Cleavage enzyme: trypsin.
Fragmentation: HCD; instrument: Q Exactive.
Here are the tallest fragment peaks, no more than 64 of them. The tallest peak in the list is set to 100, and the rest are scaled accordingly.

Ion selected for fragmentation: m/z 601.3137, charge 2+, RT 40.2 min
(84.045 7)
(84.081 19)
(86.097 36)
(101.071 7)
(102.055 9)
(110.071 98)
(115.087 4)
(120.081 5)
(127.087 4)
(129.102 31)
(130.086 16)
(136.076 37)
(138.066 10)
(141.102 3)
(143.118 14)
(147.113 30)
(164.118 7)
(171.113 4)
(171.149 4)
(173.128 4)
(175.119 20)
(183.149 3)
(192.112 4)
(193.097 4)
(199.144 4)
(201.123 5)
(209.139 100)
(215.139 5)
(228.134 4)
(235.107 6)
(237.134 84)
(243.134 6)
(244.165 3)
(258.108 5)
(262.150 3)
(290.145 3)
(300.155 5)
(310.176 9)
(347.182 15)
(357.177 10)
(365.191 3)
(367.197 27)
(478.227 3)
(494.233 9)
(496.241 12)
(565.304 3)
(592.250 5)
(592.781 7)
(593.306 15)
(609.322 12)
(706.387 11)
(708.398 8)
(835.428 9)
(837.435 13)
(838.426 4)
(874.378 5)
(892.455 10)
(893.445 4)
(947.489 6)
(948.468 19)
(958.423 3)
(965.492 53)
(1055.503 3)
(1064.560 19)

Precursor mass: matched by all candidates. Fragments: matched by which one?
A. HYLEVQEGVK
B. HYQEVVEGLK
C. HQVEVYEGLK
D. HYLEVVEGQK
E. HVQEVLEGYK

HVQEVLEGYK, candidate E.

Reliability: 99%
Labelled peaks: 147.113 y1 | 310.176 y2 | 367.197 y3 | 496.241 y4 | 609.322 y5 | 708.398 y6 | 837.435 y7 | 965.492 y8 | 1064.560 y9 | 237.134 b2 | 365.191 b3 | 494.233 b4 | 593.306 b5 | 706.387 b6 | 835.428 b7 | 892.455 b8 | 1055.503 b9 | 129.102 y1-H2O | 130.086 y1-NH3 | 478.227 y4-H2O | 947.489 y8-H2O | 948.468 y8-NH3 | 347.182 b3-H2O | 209.139 a2 | 565.304 a5 | 215.139 int LE-CO | 228.134 int VQ | 243.134 int LE | 258.108 int QE | 300.155 int LEG | 357.177 int VQE | 84.045 imm. E-H2O | 84.081 imm. K-NH3 | 86.097 imm. L/I | 101.071 imm. Q | 102.055 imm. E | 110.071 imm. H | 136.076 imm. Y